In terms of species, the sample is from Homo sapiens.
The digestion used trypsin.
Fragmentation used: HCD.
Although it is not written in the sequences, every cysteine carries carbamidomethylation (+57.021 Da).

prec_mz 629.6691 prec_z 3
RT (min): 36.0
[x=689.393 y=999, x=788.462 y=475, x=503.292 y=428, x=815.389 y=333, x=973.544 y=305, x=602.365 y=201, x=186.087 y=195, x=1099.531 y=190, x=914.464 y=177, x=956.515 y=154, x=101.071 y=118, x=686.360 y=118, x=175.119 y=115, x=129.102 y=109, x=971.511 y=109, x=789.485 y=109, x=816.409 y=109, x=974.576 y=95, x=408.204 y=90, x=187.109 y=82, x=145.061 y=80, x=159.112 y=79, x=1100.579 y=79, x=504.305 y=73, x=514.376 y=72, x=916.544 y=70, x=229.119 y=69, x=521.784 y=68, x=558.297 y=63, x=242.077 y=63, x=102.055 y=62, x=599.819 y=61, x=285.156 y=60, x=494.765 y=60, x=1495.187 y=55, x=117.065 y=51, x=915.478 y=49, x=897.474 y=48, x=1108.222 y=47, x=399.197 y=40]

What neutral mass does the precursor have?
First m/z − 1.00728, then × 3: 1885.985 Da.

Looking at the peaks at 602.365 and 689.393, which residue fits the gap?
Measured gap 87.028 versus residue mass 87.032: a match to serine (S).

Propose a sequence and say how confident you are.
1. GSDGKLQEVGQVSVSLQR 99%

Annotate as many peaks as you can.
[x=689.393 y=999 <y6>, x=788.462 y=475 <y7>, x=503.292 y=428 <y4>, x=815.389 y=333 <b8>, x=973.544 y=305 <y9>, x=602.365 y=201 <y5>, x=186.087 y=195 <int(GQ)>, x=1099.531 y=190 <b11>, x=914.464 y=177 <b9>, x=956.515 y=154 <y9-NH3>, x=101.071 y=118 <imm(Q)>, x=686.360 y=118 <b7>, x=175.119 y=115 <y1>, x=129.102 y=109 <unassigned>, x=971.511 y=109 <unassigned>, x=789.485 y=109 <unassigned>, x=816.409 y=109 <unassigned>, x=974.576 y=95 <unassigned>, x=408.204 y=90 <b8++>, x=187.109 y=82 <int(VS)>, x=145.061 y=80 <b2>, x=159.112 y=79 <int(VS-CO)>, x=1100.579 y=79 <unassigned>, x=504.305 y=73 <unassigned>, x=514.376 y=72 <unassigned>, x=916.544 y=70 <unassigned>, x=229.119 y=69 <int(EV)>, x=521.784 y=68 <unassigned>, x=558.297 y=63 <b6>, x=242.077 y=63 <b3-H2O>, x=102.055 y=62 <imm(E)>, x=599.819 y=61 <b12++>, x=285.156 y=60 <int(VGQ)>, x=494.765 y=60 <unassigned>, x=1495.187 y=55 <unassigned>, x=117.065 y=51 <a2>, x=915.478 y=49 <y17++>, x=897.474 y=48 <unassigned>, x=1108.222 y=47 <unassigned>, x=399.197 y=40 <b8-H2O++>]

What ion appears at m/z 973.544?
Identity of m/z 973.544: y9 - the last 9 residues (GQVSVSLQR), charge 1+.

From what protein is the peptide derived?
Integrin alpha-V (ITGAV, P06756), residues 334 to 351.

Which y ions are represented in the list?
y1, y4, y5, y6, y7, y9 and y17.